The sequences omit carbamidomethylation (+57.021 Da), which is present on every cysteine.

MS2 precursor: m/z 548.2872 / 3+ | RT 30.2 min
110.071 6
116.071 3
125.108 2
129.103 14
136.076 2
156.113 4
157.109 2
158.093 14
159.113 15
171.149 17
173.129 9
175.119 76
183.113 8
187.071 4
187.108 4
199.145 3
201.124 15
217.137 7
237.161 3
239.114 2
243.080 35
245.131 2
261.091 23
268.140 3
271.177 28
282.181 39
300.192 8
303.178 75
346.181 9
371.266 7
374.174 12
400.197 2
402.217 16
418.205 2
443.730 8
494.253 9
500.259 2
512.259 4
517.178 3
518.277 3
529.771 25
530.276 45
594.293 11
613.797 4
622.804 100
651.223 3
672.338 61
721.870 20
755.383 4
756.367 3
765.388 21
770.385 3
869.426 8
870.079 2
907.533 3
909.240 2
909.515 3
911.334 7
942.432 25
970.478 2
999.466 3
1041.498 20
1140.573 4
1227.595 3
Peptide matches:
- LSVVGEATGGPTRN[+0.9840]GAR (prob. 0.99)
PTMs: deamidation on N14 | Share of listed intensity explained: 64% | Protein match: Endothelial zinc finger protein induced by tumor necrosis factor alpha (ZNF71, Q9NQZ8) | Position in protein: 15-31 | Taxon: Homo sapiens | Observed mass: 1641.840 Da | Residues whose order the peaks leave open: G9-R13, G15-A16
Marked peaks:
110.071 6 ?
116.071 3 ?
125.108 2 ?
129.103 14 ?
136.076 2 ?
156.113 4 ?
157.109 2 y1-H2O
158.093 14 y1-NH3
159.113 15 SV-CO internal
171.149 17 VV-CO internal
173.129 9 a2
175.119 76 y1
183.113 8 b2-H2O
187.071 4 GE internal
187.108 4 SV internal
199.145 3 VV internal
201.124 15 b2
217.137 7 ?
237.161 3 ?
239.114 2 ?
243.080 35 ?
245.131 2 ?
261.091 23 ?
268.140 3 ?
271.177 28 ?
282.181 39 b3-H2O
300.192 8 b3
303.178 75 y3
346.181 9 ?
371.266 7 ?
374.174 12 ?
400.197 2 y4-H2O
402.217 16 ?
418.205 2 y4
443.730 8 y9++
494.253 9 y10++
500.259 2 ?
512.259 4 ?
517.178 3 ?
518.277 3 ?
529.771 25 y11++
530.276 45 ?
594.293 11 y12++
613.797 4 y13-H2O++
622.804 100 y13++
651.223 3 ?
672.338 61 y14++
721.870 20 y15++
755.383 4 y7-NH3
756.367 3 ?
765.388 21 y16++
770.385 3 ?
869.426 8 y9-NH3
870.079 2 ?
907.533 3 ?
909.240 2 ?
909.515 3 ?
911.334 7 ?
942.432 25 ?
970.478 2 y10-NH3
999.466 3 ?
1041.498 20 ?
1140.573 4 ?
1227.595 3 ?

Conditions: The sample was obtained from Homo sapiens. The peptides result from digestion with trypsin. Fragmentation was carried out by HCD.